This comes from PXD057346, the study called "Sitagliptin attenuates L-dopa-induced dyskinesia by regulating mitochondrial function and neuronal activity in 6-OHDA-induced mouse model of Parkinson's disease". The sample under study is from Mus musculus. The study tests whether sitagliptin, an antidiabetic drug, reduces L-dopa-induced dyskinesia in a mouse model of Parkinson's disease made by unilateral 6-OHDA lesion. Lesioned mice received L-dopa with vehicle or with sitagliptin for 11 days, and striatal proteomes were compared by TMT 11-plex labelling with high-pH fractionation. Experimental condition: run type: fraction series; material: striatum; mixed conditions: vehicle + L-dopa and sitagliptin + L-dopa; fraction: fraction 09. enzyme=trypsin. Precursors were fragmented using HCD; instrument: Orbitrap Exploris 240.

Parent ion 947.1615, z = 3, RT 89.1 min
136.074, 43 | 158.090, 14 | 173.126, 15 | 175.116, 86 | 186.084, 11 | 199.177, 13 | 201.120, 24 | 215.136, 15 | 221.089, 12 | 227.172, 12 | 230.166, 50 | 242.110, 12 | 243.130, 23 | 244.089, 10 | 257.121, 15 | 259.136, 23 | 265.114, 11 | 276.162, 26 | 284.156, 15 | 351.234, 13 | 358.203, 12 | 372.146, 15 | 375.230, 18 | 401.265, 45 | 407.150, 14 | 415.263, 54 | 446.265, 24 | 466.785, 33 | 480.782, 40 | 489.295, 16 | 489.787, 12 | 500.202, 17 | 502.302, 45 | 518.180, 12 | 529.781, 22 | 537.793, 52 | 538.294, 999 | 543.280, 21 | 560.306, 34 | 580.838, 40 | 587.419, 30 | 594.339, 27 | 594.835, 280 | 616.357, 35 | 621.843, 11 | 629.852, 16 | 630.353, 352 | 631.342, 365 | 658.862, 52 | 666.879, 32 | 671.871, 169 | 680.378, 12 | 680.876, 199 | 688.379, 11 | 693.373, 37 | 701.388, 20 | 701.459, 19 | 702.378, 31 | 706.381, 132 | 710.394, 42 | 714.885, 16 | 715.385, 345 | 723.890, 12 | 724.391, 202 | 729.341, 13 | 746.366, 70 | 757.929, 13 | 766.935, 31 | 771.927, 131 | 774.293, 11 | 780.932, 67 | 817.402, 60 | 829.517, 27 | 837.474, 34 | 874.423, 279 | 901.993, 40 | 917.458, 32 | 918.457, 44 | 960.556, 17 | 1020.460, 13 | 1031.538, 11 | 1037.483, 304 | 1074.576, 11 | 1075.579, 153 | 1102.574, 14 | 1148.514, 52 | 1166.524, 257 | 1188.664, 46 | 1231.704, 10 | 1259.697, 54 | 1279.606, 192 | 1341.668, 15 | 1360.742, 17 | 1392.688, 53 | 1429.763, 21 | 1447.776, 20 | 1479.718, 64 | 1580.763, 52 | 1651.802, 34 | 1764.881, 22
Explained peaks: y1 +R (175.116); y2 +T (276.162); y3 +V (375.230); y4 +A (446.265); y5 +N (560.306); y6 +A (631.342); y7 +D (746.366); y8 +A (817.402); y9 +G (874.423); y10 +Y (1037.483); y11 +E (1166.524); y12 +L (1279.606); y13 +L (1392.688); y14 +S (1479.718); y15 +T (1580.763); y16 +A (1651.802); y17 +I (1764.881); b1 +[TMT6plex]-K[TMT6plex] (587.419); b2 +N (701.459); b2^2+ (351.234); b3 +Q (829.517); b3^2+ (415.263); b4 +M (960.556); b4^2+ (480.782); b5 +D (1075.579); b5^2+ (538.294); b6 +I (1188.664); b6^2+ (594.835); b7 +A (1259.697); b7^2+ (630.353); b8 +T (1360.742); b8^2+ (680.876); b9 +S (1447.776); b9^2+ (724.391); b10^2+ +L (780.932); b11^2+ +L (837.474); b12^2+ +E (901.993); y1-17 (158.090); y2-17 (259.136); y3-17 (358.203); y5-17 (543.280); y7-17 (729.341); y10-17 (1020.460); y11-18 (1148.514); b5-17^2+ (529.781); b7-17^2+ (621.843); b8-18^2+ (671.871); b9-18 (1429.763); b9-18^2+ (715.385); b10-18^2+ (771.927); a7 (1231.704); internal SL-28 (173.126); internal AN (186.084); internal LL-28 (199.177); internal SL (201.120); internal LE-28 (215.136); internal YG (221.089); internal LL (227.172); internal LE (243.130); internal GAD (244.089); internal ANA (257.121); internal ADAN (372.146); internal YGAD (407.150); imm Y (136.074); tag ion (230.166)
Ranking:
  [TMT6plex]-K[TMT6plex]NQMDIATSLLEYGADANAVTR (prob. 99%)
Molecular formula: C116[13C]8H205N31[15N]2O40S
Mass error: -11.4 ppm
Share of listed intensity explained: 86%
Observed mass: 2838.463 Da